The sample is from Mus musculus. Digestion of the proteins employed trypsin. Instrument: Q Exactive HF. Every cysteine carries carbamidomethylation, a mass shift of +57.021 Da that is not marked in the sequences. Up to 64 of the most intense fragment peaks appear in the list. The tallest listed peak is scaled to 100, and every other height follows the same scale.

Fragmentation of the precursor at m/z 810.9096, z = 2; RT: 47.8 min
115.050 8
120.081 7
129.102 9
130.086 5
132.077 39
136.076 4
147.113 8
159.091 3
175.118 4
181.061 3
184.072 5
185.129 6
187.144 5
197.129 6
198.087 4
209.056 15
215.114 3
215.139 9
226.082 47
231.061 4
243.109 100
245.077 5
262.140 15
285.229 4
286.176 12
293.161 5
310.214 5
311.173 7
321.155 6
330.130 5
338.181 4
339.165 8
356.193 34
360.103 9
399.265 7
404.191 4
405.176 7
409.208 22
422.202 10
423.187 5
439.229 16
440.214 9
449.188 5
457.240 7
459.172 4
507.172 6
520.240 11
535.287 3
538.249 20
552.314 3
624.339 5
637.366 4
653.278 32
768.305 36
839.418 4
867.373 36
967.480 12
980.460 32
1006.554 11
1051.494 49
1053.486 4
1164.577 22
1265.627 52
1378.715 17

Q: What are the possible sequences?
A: NQITLALVDDEFDK - 99%

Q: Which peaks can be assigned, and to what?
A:
| m/z | ion |
|---|---|
| 120.081 | immonium F |
| 129.102 | y1-H2O |
| 130.086 | y1-NH3 |
| 147.113 | y1 |
| 185.129 | internal LA |
| 187.144 | internal IT-CO |
| 197.129 | internal IT-H2O |
| 215.114 | a2 |
| 215.139 | internal IT |
| 226.082 | b2-NH3 |
| 231.061 | internal DD |
| 243.109 | b2 |
| 245.077 | internal DE |
| 262.140 | y2 |
| 286.176 | internal TLA |
| 330.130 | internal VDD |
| 338.181 | b3-H2O |
| 339.165 | b3-NH3 |
| 356.193 | b3 |
| 360.103 | internal DDE |
| 409.208 | y3 |
| 439.229 | b4-H2O |
| 440.214 | b4-NH3 |
| 457.240 | b4 |
| 459.172 | internal VDDE |
| 507.172 | internal DDEF |
| 520.240 | y4-H2O |
| 538.249 | y4 |
| 552.314 | b5-H2O |
| 624.339 | b6-NH3 |
| 653.278 | y5 |
| 768.305 | y6 |
| 867.373 | y7 |
| 980.460 | y8 |
| 1051.494 | y9 |
| 1164.577 | y10 |
| 1265.627 | y11 |
| 1378.715 | y12 |

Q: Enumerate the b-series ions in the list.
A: b2, b3 and b4.

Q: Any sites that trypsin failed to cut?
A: Zero.